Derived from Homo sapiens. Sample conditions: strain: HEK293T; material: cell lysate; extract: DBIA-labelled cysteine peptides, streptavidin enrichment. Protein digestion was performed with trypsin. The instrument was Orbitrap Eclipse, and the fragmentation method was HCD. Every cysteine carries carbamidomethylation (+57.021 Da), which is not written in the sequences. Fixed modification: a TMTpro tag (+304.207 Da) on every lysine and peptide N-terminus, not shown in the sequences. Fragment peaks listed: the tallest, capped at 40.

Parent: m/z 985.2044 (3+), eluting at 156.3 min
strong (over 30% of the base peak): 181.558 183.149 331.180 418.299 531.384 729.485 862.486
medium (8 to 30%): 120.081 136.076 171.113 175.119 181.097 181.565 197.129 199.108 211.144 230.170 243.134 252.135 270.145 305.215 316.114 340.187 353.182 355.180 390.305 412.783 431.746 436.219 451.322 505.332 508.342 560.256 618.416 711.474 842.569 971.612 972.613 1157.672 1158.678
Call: IIPTLEEGLQLPSPTATSQLPLESD
Est. probability: 90%
Formula: C125[13C]7H218N28[15N]2O45 | Calculated monoisotopic mass: 2952.5868 Da | Precursor mass error: +1.6 ppm | Backbone bonds with an ion: 7 of 24 | Protein match: Heterogeneous nuclear ribonucleoprotein K (HNRNPK, P61978) | Protein's organism: Homo sapiens | Residues the ladder does not order: P3-T4, E7-G8, L9-L20, P21-D25
Explained peaks: 560.26 [y5], 418.30 [b1], 531.38 [b2], 729.49 [b4], 842.57 [b5], 971.61 [b6], 1157.67 [b8], 711.47 [b4-H2O], 390.31 [a1], 252.14 [int(PTA-H2O)], 270.15 [int(PTA)], 316.11 [int(EEG)], 340.19 [int(PLE)], 305.22 [tag ion]